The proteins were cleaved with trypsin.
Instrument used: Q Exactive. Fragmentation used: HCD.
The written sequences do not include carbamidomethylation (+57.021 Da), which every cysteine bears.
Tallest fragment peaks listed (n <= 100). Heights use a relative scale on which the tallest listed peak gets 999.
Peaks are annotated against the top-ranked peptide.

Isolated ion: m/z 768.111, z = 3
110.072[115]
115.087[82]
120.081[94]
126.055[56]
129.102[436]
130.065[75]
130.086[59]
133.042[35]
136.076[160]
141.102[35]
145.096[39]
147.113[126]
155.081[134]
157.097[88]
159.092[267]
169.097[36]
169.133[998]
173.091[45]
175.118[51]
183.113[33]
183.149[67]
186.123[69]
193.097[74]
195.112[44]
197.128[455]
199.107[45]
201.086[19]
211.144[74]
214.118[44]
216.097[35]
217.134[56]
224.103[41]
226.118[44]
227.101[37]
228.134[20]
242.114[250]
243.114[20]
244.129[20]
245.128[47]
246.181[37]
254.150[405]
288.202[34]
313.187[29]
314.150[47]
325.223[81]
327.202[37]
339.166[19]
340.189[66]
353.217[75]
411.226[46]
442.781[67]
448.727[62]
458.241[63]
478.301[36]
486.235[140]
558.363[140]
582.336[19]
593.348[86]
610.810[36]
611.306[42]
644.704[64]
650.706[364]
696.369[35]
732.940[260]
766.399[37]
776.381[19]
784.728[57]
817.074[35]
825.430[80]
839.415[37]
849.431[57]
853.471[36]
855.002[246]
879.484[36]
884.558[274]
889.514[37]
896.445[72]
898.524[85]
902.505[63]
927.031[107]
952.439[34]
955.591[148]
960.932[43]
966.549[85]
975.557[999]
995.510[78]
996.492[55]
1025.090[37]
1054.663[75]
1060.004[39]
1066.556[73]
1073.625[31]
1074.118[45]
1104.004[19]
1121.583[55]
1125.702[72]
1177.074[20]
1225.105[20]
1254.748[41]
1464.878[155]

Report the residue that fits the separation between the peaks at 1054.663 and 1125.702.
Difference 71.039, in line with alanine (A) (residue mass 71.037).

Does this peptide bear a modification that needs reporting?
The answer is no.

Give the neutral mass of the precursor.
2301.311 Da, from (m/z − 1.00728) × 3.

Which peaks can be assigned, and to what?
147.113 -> y1, 246.181 -> y2, 558.363 -> y5, 884.558 -> y8, 442.781 -> y8 2+, 955.591 -> y9, 478.301 -> y9 2+, 1054.663 -> y10, 1125.702 -> y11, 1254.748 -> y12, 1464.878 -> y14, 732.940 -> y14 2+, 855.002 -> y16 2+, 898.524 -> y17 2+, 927.031 -> y18 2+, 975.557 -> y19 2+, 1025.090 -> y20 2+, 1073.625 -> y21 2+, 157.097 -> b2, 254.150 -> b3, 353.217 -> b4, 130.086 -> y1-NH3, 889.514 -> y17-H2O 2+, 966.549 -> y19-H2O 2+, 129.102 -> a2, 325.223 -> a4, 141.102 -> int AP-CO, 155.081 -> int PG, 169.097 -> int AP, 169.133 -> int VP-CO, 173.091 -> int EA-CO, 183.149 -> int PL-CO, 197.128 -> int VP, 199.107 -> int PT, 201.086 -> int EA, 211.144 -> int PL, 217.134 -> int PF-CO, 224.103 -> int PGS-H2O, 242.114 -> int PGS, 245.128 -> int PF, 313.187 -> int KPS, 327.202 -> int PTK, 339.166 -> int PGSP, 340.189 -> int PLE, 411.226 -> int PLEA, 486.235 -> int PGSPF, 120.081 -> imm F, 1074.118 -> y21 2+ isotope

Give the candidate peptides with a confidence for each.
GVPVPGSPFPLEAVAPTKPSKVK (0.99)